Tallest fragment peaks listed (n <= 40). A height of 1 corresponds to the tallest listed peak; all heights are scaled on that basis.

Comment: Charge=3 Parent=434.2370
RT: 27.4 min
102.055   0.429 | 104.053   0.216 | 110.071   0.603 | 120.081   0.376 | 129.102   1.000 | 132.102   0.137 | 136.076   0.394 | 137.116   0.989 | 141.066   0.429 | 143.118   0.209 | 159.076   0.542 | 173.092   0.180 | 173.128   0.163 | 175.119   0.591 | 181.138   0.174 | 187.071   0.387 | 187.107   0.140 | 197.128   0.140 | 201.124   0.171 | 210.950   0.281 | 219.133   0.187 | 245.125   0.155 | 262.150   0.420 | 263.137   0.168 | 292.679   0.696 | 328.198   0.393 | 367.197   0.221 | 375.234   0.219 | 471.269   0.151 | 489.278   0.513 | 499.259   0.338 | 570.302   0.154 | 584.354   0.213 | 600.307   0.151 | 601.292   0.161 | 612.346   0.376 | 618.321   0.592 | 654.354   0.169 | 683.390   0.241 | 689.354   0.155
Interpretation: LDRNLAENISR
Certainty: 99%
PTMs: none; Error: -0.3 ppm; Observed mass: 1299.689 Da; Residues whose order the peaks leave open: L1-N4
Annotated peaks:
175.119 y1
262.150 y2
375.234 y3
489.278 y4
618.321 y5
689.354 y6
499.259 b4
612.346 b5
245.125 y2-NH3
471.269 y4-H2O
600.307 y5-H2O
601.292 y5-NH3
201.124 a2
584.354 a5
102.055 immonium E

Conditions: Sample species: Homo sapiens. Sample details: material: cell lysate; method: SILAC, Q Exactive; silac pair: MCF-10A vs MCF-7. Fragment ions were generated by HCD.